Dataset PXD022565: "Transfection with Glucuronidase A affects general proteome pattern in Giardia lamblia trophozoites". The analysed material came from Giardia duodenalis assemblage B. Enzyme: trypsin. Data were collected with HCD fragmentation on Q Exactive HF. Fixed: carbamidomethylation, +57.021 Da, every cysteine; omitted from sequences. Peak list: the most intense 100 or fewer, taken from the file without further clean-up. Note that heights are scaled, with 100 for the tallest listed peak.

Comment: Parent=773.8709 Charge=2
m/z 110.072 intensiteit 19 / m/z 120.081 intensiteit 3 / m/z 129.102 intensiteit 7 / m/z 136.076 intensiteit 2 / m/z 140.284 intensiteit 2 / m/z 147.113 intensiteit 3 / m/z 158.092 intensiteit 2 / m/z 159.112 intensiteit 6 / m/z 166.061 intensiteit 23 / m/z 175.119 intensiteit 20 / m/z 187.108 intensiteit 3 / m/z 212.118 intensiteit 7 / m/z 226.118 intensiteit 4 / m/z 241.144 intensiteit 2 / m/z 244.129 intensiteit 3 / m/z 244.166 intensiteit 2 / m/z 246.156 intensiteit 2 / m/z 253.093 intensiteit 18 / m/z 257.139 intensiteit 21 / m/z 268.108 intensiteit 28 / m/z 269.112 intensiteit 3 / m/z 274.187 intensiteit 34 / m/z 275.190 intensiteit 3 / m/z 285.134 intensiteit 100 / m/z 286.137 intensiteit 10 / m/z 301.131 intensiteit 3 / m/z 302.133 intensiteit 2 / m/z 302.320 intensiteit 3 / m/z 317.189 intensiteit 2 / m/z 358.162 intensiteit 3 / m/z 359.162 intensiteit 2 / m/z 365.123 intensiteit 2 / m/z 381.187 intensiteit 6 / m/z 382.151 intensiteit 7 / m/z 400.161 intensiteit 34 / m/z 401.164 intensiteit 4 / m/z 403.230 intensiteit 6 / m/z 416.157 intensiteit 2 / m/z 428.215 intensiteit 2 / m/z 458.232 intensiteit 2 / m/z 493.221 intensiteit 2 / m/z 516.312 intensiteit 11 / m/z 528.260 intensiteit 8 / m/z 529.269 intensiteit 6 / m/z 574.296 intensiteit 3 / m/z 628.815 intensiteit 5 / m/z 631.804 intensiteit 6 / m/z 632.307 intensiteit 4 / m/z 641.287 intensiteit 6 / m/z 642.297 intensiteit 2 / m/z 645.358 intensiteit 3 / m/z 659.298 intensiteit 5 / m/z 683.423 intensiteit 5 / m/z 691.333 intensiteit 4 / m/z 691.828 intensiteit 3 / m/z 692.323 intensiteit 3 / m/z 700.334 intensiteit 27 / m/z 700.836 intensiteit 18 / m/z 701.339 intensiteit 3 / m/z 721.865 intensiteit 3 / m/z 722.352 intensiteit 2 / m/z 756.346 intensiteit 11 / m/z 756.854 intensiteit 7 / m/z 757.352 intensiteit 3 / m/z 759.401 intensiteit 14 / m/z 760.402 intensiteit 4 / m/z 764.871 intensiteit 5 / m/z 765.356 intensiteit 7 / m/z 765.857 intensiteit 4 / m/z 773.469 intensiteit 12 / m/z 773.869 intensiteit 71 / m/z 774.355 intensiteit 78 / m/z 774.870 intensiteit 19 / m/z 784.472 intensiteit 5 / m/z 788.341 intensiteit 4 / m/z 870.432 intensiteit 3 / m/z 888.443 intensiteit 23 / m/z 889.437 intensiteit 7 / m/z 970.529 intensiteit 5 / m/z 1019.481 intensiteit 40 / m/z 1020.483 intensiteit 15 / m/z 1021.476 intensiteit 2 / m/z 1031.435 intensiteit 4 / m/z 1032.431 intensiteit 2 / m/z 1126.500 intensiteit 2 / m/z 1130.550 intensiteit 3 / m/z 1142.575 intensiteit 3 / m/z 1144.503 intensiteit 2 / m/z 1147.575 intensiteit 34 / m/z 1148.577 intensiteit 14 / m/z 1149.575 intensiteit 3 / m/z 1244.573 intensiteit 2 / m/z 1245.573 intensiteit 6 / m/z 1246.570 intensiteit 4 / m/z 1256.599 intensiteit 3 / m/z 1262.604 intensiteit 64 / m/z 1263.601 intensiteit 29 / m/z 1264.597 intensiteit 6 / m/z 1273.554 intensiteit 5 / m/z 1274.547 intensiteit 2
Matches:
1. FHDKMENEIEVR [99%]
Calculated mass: 1545.7246 Da; Cleavages seen: 11 of 11; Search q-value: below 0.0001; Measured neutral mass: 1545.727 Da
Matched peaks: 175.12 [y1] | 274.19 [y2] | 403.23 [y3] | 516.31 [y4] | 645.36 [y5] | 759.40 [y6] | 888.44 [y7] | 1019.48 [y8] | 1147.58 [y9] | 574.30 [y9++] | 1262.60 [y10] | 631.80 [y10++] | 700.33 [y11++] | 285.13 [b2] | 400.16 [b3] | 528.26 [b4] | 659.30 [b5] | 788.34 [b6] | 1031.44 [b8] | 1144.50 [b9] | 1273.55 [b10] | 158.09 [y1-NH3] | 870.43 [y7-H2O] | 1130.55 [y9-NH3] | 1245.57 [y10-NH3] | 691.33 [y11-H2O++] | 382.15 [b3-H2O] | 641.29 [b5-H2O] | 1126.50 [b9-H2O] | 257.14 [a2] | 764.87 [precursor-H2O++] | 765.36 [precursor-NH3++] | 773.87 [precursor++] | 244.13 [int. DK] | 253.09 [int. HD] | 381.19 [int. HDK] | 110.07 [imm. H] | 120.08 [imm. F] | 275.19 [y2 isotope] | 286.14 [b2 isotope] | 401.16 [b3 isotope] | 632.31 [y10++ isotope] | 700.84 [y11++ isotope] | 701.34 [y11++ 2nd isotope] | 760.40 [y6 isotope] | 765.86 [precursor-NH3++ isotope] | 1020.48 [y8 isotope] | 1032.43 [b8 isotope] | 1148.58 [y9 isotope] | 1149.58 [y9 2nd isotope] | 1246.57 [y10-NH3 isotope] | 1263.60 [y10 isotope] | 1264.60 [y10 2nd isotope] | 1274.55 [b10 isotope]